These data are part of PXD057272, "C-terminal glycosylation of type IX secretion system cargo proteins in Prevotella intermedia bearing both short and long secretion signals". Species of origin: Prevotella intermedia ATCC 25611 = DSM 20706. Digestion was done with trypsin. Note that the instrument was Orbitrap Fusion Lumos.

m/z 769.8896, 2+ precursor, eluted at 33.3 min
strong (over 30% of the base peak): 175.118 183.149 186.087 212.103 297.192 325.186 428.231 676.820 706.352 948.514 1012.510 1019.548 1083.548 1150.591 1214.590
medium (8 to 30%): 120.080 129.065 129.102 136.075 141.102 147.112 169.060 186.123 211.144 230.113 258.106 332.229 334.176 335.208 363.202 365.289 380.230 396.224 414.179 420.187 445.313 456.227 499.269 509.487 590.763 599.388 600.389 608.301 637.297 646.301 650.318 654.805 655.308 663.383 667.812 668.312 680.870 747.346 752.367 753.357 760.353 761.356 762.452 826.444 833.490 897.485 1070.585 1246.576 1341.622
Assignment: GGPIMADAYAM(ox)LGKK
Posterior probability: 0.99
Lower-ranked matches: -
PTMs: oxidation on M11
Calculated mass: 1537.7633 Da
Error: +0.9 ppm
Cleavages seen: 10 of 14
Neutral mass: 1537.765 Da
Residues the ladder does not order: G1-P3, A10-M11, G13-K14
Peak identities: 147.11 = y(1) +K, 332.23 = y(3) +GK, 445.31 = y(4) +L, 663.38 = y(6) +AM(ox), 826.44 = y(7) +Y, 897.49 = y(8) +A, 1012.51 = y(9) +D, 1083.55 = y(10) +A, 1214.59 = y(11) +M, 212.10 = b(3) +GGP, 325.19 = b(4) +I, 456.23 = b(5) +M, 129.10 = y(1)-18, 599.39 = y(6)-64, 762.45 = y(7)-64, 833.49 = y(8)-64, 948.51 = y(9)-64, 1019.55 = y(10)-64, 1150.59 = y(11)-64, 297.19 = a(4), 428.23 = a(5), 258.11 = internal-ADA, 136.08 = Imm-Y